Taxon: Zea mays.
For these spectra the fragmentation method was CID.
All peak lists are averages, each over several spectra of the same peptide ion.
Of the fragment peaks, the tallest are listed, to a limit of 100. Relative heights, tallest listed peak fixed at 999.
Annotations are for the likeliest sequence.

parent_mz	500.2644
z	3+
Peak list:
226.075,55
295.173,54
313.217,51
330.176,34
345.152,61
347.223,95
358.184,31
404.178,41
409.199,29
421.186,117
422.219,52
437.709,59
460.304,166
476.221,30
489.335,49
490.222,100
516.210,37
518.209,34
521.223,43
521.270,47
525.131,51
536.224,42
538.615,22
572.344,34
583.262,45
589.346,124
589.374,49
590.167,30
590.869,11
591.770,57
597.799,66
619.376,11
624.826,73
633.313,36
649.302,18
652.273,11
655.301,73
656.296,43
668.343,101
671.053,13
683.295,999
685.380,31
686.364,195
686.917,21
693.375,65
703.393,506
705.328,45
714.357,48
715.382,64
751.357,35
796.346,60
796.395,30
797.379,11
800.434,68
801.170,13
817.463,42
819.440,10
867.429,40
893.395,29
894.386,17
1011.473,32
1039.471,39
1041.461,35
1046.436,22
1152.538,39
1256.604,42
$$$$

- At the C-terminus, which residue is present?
  The residue is lysine (K).

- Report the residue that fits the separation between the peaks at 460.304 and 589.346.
  Here the gap is 129.042, a match for glutamate (E) with its residue mass of 129.043.

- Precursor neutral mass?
  First m/z − 1.00728, then × 3: 1497.771 Da.

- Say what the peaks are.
  m/z 347.223: y3 +ISK
m/z 460.304: y4 +L
m/z 589.346: y5 +E
m/z 295.173: y5 2+
m/z 703.393: y6 +N
m/z 536.224: b4
m/z 683.295: b5 +F
m/z 796.395: b6 +I
m/z 1039.471: b8 +NE
m/z 1152.538: b9 +L
m/z 633.313: b10 2+ +I
m/z 685.380: y6-H2O
m/z 686.364: y6-NH3
m/z 404.178: b3-NH3
m/z 518.209: b4-H2O
m/z 893.395: b7-NH3
m/z 655.301: a5
m/z 1011.473: a8
m/z 490.222: int(DFIN)
m/z 656.296: a5 isotope
m/z 894.386: b7-NH3 isotope

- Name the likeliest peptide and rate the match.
  KYEDFINELISK [0.99]

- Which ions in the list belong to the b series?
  b4, b5, b6, b8, b9 and b10.